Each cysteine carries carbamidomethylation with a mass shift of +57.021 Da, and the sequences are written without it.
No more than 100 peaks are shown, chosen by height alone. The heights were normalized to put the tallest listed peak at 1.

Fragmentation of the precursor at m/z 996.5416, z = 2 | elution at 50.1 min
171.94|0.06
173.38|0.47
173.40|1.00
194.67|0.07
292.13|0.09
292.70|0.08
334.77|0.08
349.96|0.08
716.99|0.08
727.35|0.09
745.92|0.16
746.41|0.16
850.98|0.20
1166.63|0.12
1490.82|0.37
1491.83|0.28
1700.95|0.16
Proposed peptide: YQPLPAGVFVSLFPGFPR
Assignment confidence: about even, 60%
Lower-ranked matches: none of these (about even, 40%)
Ion assignments: 292.13: b2 | 745.92: y14++ | 746.41: y14++ isotope | 850.98: y16++ | 1166.63: y10 | 1490.82: y14 | 1491.83: y14 isotope | 1700.95: y16

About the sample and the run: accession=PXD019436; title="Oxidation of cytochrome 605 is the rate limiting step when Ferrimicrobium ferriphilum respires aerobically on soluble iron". Sample origin: Ferrimicrobium acidiphilum DSM 19497. Recorded for this sample: run type: fraction series; strain: DSM 19497; material: cells; fraction: basic reverse phase fraction 09. Proteins were subjected to digestion with trypsin. Spectra were recorded on Orbitrap Fusion using HCD fragmentation.